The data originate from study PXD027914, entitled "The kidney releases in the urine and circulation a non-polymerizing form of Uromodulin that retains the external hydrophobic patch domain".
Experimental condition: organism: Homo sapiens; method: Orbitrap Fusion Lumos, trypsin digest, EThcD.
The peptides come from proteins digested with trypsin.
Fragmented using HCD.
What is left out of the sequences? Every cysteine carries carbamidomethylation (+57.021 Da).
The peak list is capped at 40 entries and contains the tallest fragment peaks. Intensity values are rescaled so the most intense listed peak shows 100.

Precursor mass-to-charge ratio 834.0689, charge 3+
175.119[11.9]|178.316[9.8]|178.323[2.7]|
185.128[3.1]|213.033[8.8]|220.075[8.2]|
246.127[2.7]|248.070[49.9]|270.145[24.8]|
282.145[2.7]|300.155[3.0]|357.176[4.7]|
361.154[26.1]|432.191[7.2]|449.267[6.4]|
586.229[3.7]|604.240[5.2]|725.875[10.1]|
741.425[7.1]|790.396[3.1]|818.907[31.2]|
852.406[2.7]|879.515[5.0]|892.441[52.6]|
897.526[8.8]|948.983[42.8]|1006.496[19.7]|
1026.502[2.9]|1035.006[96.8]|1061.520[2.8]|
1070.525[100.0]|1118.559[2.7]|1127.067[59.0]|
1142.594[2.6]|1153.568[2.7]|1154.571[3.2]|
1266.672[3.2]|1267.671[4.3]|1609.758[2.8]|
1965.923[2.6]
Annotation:
y_1+	175.119
y_7+	741.425
y_8+	897.526
y_8++	449.267
y_12++	725.875
y_13++	790.396
y_14++	818.907
y_15++	892.441
y_16++	948.983
y_17++	1006.496
y_18++	1035.006
y_19++	1070.525
y_20++	1127.067
b_2+	248.070
b_3+	361.154
b_4+	432.191
b_6+	604.240
y_8-H2O+	879.515
y_10-NH3+	1142.594
y_18-NH3++	1026.502
y_19-H2O++	1061.520
y_20-NH3++	1118.559
b_6-H2O+	586.229
a_2+	220.075
internal LA	185.128
internal LAGD	357.176
Shortlist:
#1 SCLAGDIFGEYQFDRPLAIGDR - 0.99
Elemental formula: C110H166N30O35S | Precursor error: -0.2 ppm | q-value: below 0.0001